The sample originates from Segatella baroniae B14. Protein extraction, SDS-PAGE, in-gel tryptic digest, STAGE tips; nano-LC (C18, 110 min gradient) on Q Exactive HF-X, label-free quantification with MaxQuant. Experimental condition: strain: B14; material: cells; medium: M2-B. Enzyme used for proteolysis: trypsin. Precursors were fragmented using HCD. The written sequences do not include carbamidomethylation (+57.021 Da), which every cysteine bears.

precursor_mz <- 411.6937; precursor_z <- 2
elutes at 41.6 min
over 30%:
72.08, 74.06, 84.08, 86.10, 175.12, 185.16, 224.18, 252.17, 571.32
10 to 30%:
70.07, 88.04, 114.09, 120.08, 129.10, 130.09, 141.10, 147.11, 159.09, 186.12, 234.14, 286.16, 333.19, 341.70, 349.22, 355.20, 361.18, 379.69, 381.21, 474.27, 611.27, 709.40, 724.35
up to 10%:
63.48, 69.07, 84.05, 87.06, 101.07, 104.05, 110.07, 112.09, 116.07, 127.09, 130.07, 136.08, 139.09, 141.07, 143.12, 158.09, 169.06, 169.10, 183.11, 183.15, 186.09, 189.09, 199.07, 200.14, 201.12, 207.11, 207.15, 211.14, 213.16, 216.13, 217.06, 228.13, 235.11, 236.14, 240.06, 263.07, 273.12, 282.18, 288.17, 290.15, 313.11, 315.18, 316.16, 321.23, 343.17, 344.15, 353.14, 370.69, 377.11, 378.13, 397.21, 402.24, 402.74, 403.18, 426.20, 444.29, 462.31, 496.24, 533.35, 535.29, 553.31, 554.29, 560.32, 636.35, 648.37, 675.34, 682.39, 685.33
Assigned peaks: immonium K-NH3 at 84.08 | immonium L/I at 86.10 | immonium D at 88.04 | immonium M at 104.05 | y1-H2O at 129.10 | y1-NH3 at 130.09 | y1 at 147.11 | immonium W at 159.09 | b2-CH4SO at 199.07 | b2 at 263.07 | b4-CH4SO at 313.11 | y2-NH3 at 316.16 | y2 at 333.19 | b4 at 377.11 | precursor-CH4SO++ at 379.69 | precursor-NH3++ at 403.18 | b5-CH4SO at 426.20 | y5 at 560.32 | y6 at 675.34
Potential peptides:
1) M(+15.99)DGGIWK (confidence 0.90)
Modified residues: oxidation on M1 | Elemental formula: C36H55N9O11S | Calculated monoisotopic mass: 821.3742 Da | Precursor mass error: -1.6 ppm | Share of listed intensity explained: 25% | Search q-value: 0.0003 | Protein match: Elongation factor P (efp, D8DU64)
Likely co-fragmented peptide: VLDDFSK (2+, m/z 412.21): b2 at 213.16 | y2 at 234.14 | y3 at 381.21 | y4 at 496.24 | y5 at 611.27 | y6 at 724.35